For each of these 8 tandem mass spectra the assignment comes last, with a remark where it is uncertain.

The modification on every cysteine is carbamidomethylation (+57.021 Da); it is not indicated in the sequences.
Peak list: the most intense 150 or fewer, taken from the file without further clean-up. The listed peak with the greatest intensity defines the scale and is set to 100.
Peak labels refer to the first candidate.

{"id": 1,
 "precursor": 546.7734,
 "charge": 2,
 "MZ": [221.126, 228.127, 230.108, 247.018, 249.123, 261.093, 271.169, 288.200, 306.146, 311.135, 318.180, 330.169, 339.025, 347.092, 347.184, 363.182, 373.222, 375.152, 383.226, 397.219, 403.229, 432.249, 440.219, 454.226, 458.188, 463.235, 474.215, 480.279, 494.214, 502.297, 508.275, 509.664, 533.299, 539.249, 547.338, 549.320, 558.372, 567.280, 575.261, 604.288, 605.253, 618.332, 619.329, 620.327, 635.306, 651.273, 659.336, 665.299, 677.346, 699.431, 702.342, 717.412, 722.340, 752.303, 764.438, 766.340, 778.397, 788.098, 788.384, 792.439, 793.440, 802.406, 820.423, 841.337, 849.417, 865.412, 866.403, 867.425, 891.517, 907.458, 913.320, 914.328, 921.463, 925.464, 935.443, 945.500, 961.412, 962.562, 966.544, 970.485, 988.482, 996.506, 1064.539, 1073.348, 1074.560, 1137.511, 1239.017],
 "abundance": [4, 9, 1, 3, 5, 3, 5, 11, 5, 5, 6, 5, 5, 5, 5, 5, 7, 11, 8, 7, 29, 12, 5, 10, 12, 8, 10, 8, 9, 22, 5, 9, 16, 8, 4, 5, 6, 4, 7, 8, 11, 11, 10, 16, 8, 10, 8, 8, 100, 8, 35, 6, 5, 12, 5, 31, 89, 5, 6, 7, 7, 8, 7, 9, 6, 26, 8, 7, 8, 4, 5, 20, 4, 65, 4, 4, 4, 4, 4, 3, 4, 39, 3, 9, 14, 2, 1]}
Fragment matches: none
Potential peptides: not identified

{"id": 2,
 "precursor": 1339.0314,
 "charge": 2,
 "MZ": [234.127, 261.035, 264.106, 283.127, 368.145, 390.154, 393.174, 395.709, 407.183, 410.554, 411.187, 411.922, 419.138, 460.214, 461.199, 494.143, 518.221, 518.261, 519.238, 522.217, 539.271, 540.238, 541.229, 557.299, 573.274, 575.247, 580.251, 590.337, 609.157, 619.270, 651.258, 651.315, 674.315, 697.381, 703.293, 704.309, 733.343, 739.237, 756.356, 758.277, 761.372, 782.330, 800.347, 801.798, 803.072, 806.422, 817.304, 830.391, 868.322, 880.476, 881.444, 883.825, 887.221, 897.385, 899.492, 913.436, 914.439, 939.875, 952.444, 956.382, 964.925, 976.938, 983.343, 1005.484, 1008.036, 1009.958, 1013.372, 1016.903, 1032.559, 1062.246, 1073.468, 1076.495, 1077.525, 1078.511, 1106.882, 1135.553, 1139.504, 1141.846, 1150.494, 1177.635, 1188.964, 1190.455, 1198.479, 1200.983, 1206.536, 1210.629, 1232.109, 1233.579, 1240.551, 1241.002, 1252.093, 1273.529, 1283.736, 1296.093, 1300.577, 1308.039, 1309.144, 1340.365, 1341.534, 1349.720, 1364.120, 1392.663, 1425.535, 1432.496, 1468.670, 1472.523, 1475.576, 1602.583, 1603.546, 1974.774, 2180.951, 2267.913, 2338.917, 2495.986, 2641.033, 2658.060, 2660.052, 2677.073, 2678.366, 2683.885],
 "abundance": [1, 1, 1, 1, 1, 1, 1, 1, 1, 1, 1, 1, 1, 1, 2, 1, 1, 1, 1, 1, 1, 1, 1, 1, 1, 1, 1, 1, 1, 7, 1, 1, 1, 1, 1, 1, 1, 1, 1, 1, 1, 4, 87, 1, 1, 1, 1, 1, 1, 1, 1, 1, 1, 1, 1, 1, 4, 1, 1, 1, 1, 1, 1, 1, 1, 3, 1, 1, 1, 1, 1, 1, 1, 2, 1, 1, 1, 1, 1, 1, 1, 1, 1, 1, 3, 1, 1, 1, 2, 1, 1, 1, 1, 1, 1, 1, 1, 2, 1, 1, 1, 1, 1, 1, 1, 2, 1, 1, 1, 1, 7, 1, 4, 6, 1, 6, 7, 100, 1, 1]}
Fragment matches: none
Potential peptides: unassigned

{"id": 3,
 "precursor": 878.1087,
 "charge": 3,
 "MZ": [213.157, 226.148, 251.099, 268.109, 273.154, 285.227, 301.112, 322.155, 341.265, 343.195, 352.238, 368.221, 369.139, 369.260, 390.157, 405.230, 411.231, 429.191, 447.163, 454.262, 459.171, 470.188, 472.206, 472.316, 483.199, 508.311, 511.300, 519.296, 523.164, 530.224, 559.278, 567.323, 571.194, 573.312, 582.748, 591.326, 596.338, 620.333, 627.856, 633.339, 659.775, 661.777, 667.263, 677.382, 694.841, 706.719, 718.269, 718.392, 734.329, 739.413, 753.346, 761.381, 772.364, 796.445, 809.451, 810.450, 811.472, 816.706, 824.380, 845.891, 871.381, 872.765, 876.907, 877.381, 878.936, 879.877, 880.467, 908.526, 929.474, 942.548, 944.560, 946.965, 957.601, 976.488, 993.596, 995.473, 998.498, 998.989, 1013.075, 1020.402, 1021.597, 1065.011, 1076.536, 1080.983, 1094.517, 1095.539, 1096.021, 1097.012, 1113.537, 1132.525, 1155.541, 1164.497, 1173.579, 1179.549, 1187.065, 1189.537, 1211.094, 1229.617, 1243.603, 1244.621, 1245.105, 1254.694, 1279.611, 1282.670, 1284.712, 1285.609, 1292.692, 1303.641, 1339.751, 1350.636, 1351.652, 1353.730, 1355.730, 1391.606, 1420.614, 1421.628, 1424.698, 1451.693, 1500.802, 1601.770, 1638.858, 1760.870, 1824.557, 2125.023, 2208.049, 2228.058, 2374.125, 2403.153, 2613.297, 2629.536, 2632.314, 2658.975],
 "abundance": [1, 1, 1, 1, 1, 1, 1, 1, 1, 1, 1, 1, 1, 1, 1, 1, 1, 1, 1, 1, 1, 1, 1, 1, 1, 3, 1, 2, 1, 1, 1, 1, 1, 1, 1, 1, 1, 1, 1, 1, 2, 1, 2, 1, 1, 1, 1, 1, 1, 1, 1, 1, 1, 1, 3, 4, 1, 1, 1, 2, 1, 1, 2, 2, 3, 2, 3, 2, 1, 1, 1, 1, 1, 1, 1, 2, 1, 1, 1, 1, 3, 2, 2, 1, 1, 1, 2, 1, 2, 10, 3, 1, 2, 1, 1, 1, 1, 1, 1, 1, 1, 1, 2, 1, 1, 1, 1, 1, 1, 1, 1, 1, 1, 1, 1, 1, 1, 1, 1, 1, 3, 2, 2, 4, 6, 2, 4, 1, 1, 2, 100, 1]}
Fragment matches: none
Potential peptides: no confident match

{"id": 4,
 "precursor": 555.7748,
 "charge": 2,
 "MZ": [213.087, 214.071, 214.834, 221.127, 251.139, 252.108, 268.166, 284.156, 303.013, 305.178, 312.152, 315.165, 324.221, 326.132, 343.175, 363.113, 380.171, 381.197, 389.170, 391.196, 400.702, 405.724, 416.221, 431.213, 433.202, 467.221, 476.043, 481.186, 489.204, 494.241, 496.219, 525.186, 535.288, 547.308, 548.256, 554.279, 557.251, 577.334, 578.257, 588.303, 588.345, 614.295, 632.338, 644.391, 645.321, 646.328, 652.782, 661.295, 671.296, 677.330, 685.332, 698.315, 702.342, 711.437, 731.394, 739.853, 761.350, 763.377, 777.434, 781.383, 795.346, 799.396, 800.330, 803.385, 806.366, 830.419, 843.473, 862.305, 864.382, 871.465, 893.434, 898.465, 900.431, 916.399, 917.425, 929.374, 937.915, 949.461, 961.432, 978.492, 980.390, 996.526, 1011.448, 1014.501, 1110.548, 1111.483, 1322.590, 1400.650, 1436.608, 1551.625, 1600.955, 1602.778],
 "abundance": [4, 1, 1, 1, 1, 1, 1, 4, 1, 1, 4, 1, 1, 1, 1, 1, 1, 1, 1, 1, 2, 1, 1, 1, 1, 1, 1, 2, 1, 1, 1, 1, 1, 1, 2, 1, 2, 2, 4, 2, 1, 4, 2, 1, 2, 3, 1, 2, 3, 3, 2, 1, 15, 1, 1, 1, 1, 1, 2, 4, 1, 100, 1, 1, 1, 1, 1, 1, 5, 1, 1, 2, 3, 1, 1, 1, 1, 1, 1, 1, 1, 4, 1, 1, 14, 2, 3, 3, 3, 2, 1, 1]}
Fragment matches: none
Potential peptides: not identified

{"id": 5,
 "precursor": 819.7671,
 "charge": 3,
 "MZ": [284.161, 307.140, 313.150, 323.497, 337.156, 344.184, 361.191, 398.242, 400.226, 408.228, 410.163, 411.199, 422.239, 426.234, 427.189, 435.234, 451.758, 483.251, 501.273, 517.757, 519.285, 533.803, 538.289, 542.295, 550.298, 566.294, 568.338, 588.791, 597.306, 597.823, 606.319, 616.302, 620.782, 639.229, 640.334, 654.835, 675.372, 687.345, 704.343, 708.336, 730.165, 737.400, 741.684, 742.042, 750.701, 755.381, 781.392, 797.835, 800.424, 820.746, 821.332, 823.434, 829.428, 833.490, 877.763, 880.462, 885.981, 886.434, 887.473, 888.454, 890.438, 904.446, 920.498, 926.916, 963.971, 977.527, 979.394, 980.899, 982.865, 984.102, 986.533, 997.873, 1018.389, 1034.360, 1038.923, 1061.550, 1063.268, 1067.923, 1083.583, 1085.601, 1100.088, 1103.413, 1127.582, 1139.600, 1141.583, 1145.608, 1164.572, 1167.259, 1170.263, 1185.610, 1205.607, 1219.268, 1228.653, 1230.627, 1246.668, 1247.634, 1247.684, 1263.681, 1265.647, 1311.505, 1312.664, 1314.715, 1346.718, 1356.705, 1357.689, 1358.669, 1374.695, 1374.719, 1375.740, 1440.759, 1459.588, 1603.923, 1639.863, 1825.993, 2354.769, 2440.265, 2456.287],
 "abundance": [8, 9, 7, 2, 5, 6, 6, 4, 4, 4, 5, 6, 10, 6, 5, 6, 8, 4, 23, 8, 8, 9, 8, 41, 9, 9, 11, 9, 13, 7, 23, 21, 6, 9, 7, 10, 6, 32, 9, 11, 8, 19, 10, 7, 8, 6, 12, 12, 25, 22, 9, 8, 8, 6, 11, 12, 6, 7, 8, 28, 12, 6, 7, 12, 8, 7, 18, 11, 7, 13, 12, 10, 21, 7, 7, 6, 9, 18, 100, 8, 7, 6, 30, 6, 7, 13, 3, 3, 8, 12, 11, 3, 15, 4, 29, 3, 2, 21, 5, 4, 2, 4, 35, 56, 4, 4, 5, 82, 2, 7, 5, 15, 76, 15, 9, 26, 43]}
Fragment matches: none
Potential peptides: unidentified

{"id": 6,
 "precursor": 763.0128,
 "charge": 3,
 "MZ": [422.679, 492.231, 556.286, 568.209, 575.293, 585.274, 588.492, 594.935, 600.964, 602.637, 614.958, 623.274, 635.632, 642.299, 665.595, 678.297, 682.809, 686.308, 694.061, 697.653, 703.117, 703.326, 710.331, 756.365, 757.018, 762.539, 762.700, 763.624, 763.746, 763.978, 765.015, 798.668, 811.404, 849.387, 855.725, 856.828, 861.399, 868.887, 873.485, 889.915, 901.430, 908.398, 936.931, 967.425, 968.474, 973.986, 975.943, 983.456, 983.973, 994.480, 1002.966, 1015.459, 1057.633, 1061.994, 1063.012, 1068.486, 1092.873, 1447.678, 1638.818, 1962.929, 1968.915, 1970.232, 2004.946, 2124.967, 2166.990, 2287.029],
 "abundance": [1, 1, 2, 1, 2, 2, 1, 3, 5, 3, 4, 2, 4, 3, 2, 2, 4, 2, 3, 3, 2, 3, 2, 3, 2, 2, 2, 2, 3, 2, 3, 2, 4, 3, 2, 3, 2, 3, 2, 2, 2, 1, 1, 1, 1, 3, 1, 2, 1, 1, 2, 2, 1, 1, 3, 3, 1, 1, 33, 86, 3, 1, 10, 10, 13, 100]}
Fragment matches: none
Potential peptides: no peptide assigned

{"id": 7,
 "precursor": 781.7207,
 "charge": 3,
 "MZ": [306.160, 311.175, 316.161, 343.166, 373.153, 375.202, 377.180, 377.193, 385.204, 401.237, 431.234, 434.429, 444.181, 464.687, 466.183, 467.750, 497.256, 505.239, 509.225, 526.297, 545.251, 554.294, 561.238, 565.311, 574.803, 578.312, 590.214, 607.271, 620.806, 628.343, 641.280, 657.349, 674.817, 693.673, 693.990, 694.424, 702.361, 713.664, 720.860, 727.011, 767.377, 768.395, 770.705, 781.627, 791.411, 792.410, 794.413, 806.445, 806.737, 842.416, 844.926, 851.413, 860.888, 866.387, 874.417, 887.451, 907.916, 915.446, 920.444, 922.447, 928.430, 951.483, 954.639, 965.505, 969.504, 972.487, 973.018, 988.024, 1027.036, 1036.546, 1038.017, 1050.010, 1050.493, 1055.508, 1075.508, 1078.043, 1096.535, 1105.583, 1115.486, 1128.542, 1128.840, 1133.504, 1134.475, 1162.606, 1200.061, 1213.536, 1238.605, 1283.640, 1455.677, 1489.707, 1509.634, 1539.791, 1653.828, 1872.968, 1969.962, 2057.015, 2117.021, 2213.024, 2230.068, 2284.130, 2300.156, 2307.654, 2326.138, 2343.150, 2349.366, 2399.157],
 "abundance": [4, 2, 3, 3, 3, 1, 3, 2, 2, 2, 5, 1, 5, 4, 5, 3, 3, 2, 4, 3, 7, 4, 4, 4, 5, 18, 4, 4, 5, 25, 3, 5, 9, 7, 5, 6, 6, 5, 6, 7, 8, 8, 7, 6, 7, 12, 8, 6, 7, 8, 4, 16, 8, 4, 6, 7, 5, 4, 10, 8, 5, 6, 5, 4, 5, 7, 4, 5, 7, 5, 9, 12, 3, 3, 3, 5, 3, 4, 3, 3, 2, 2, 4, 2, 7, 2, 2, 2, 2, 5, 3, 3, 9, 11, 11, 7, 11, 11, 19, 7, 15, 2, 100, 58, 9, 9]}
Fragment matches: none
Potential peptides: no confident match

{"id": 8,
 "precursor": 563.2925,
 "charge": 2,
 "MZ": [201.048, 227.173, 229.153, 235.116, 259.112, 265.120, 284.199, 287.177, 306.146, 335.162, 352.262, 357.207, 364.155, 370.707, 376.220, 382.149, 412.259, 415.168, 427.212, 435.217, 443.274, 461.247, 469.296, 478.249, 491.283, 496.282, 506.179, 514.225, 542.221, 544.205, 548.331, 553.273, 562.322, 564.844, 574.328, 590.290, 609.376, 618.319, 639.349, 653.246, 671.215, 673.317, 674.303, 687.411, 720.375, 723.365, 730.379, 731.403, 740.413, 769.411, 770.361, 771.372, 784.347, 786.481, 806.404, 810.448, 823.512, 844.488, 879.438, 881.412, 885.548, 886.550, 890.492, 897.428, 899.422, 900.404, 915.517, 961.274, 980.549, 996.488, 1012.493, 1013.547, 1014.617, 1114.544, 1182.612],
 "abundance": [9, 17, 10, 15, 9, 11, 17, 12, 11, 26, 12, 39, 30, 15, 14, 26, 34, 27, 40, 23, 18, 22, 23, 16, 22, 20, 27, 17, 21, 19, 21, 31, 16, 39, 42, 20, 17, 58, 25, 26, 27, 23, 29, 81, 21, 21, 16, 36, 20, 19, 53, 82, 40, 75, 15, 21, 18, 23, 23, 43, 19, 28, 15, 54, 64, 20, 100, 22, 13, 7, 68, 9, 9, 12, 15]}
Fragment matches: none
Potential peptides: none found

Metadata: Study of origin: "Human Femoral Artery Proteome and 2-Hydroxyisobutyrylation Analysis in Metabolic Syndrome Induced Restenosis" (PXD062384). Derived from Homo sapiens. The digest was prepared with trypsin. Spectrometer: timsTOF Pro. Fragment peaks have been charge-reduced to 1+ wherever their charge could be determined.